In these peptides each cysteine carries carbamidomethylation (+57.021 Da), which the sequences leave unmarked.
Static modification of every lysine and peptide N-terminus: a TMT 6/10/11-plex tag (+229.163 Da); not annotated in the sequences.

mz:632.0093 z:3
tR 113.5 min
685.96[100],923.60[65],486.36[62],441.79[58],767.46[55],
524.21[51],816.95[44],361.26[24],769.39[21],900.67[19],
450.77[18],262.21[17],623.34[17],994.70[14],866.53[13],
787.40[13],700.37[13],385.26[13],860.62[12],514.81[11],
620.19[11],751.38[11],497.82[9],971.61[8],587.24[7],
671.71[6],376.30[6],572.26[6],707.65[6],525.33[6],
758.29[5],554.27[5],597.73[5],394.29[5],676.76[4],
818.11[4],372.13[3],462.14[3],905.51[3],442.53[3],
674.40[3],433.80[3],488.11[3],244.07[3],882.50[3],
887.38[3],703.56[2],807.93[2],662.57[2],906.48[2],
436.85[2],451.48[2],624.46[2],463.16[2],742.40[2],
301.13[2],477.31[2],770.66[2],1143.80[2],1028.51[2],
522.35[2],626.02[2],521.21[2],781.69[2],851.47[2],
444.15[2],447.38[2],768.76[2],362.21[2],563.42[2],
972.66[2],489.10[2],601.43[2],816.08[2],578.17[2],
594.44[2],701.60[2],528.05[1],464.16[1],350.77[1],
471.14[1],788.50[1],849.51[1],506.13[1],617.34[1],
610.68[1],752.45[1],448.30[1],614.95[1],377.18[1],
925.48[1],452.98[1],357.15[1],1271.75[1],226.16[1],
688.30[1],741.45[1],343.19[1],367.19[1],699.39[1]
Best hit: EEVLSLAGDQVYVSR [99%]
Modified residues: only the fixed ones
Mass error: +0.8 ppm
Share of listed intensity explained: 76%
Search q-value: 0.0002
Source protein: 6-deoxyerythronolide-B synthase EryA1 (PAPYR_2110, A0ABQ8UUU9)
Organism: Paratrimastix pyriformis
Neutral mass: 1893.006 Da
Residues whose order the peaks leave open: E1-E2
Fragment annotation:
685.96 → b(11)++
923.60 → y(8)
486.36 → b(7)++
767.46 → b(12)++
524.21 → y(4)
816.95 → b(13)++
361.26 → y(3)
769.39 → b(5)-H2O
900.67 → b(6)
450.77 → b(6)++
262.21 → y(2)
623.34 → y(5)
994.70 → y(9)
866.53 → y(7)
787.40 → b(5)
700.37 → b(4)
860.62 → b(14)++
514.81 → b(8)++
751.38 → y(6)
497.82 → y(9)++
971.61 → b(7)
587.24 → b(3)
376.30 → y(6)++
572.26 → b(9)++
525.33 → y(4) iso1
554.27 → y(10)++
905.51 → y(8)-H2O
433.80 → y(7)++
488.11 → b(2)
882.50 → b(6)-H2O
807.93 → b(13)-H2O++
624.46 → y(5) iso1
477.31 → b(7)-H2O++
1143.80 → b(9)
1028.51 → b(8)
362.21 → y(3) iso1
972.66 → b(7) iso1
788.50 → b(5) iso1
752.45 → y(6) iso1

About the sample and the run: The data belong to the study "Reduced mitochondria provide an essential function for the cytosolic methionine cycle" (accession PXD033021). Sample: Paratrimastix pyriformis. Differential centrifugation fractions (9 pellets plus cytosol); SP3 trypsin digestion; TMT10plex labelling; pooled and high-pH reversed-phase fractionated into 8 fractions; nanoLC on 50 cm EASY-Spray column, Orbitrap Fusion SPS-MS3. Sample conditions: material: cells; tmt channels: differential centrifugation subcellular fractions (LOPIT). Enzyme: trypsin. Fragment spectra were generated by CID and measured on Orbitrap Fusion. Fragments were measured at unit resolution, so match them within 0.5 m/z.